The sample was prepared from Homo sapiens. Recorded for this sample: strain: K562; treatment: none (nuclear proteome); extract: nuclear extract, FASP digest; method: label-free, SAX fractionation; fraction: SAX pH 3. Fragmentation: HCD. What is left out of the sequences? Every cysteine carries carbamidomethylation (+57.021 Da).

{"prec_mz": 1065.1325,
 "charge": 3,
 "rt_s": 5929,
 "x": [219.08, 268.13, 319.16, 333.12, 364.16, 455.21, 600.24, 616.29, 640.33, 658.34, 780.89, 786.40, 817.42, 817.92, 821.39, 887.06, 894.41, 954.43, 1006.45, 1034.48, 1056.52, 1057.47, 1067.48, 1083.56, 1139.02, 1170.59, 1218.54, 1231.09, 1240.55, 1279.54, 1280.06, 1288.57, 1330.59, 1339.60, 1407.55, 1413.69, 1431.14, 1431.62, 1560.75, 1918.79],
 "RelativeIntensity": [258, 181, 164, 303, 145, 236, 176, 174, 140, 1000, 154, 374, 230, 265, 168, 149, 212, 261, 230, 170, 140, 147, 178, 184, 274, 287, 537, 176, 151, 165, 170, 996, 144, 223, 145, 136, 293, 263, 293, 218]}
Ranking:
1. SMNPSTPSDGTFGQGFHCDSPSLGAPELDGK: probable, 90%
Modified residues: only the fixed ones
Elemental formula: C134H201N37O50S2
Theoretical neutral mass: 3192.3764 Da
Mass error: -0.2 ppm
Share of listed intensity explained: 54%
Backbone bonds with an ion: 10 of 30
Neutral mass: 3192.376 Da
Residues whose order the peaks leave open: S1-M2, P4-T6, P7-D9, G10-G13, Q14-D19, P21-L23, G24-A25, P26-L28, D29-K31
Explained peaks: 219.08 b2 | 319.16 y3 | 333.12 b3 | 455.21 PELD internal | 600.24 b6-H2O | 640.33 y6-H2O | 658.34 y6 | 786.40 y8 | 954.43 y28^3 | 1083.56 y11 | 1139.02 y22^2 | 1170.59 y12 | 1279.54 b13 | 1280.06 y25-NH3^2 | 1288.57 y25^2 | 1330.59 y26-NH3^2 | 1431.14 y28^2